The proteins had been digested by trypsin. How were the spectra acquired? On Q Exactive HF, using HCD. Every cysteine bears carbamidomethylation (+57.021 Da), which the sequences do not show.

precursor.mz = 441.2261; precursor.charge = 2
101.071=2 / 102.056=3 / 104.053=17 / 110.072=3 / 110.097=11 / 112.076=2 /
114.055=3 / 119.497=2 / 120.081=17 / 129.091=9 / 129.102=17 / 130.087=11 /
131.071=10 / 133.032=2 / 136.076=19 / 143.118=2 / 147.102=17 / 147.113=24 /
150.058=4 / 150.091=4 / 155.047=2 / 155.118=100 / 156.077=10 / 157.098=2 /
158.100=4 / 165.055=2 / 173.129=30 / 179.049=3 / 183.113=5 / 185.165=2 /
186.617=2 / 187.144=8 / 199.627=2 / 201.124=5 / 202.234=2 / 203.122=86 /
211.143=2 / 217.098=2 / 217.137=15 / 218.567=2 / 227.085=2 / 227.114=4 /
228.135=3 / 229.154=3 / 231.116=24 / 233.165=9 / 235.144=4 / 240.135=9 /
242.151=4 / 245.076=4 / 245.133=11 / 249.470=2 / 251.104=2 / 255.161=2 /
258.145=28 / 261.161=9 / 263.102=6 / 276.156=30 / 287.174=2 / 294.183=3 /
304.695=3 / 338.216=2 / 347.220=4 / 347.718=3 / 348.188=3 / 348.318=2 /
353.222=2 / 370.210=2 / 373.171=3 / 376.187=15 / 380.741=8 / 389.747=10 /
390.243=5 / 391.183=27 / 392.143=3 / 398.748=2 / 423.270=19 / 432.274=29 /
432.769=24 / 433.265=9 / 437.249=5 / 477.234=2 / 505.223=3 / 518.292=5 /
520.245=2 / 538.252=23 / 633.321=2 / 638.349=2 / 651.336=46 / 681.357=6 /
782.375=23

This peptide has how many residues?
Residues: 7.

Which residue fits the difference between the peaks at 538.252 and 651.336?
Peak-to-peak difference 113.084; matches leucine or isoleucine (L/I), residue mass 113.084.

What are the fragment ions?
203.122 = a2 | 651.336 = y5 | 276.156 = y2 | 258.145 = y2-H2O | 391.183 = y3 | 231.116 = b2 | 147.113 = y1 | 782.375 = y6 | 538.252 = y4 | 120.081 = imm. F | 104.053 = imm. M | 129.102 = y1-H2O | 376.187 = LFD internal | 130.087 = y1-NH3 | 373.171 = y3-H2O | 102.056 = imm. E | 392.143 = FDE internal | 520.245 = y4-H2O | 633.321 = y5-H2O

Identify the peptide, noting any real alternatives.
VMLFDEK
Confidence in the match: firm

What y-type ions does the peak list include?
y1, y2, y3, y4, y5 and y6.

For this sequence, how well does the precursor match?
Error in ppm: +1.4 (calculated m/z 441.2255).

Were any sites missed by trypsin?
No missed cleavages.

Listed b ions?
b2.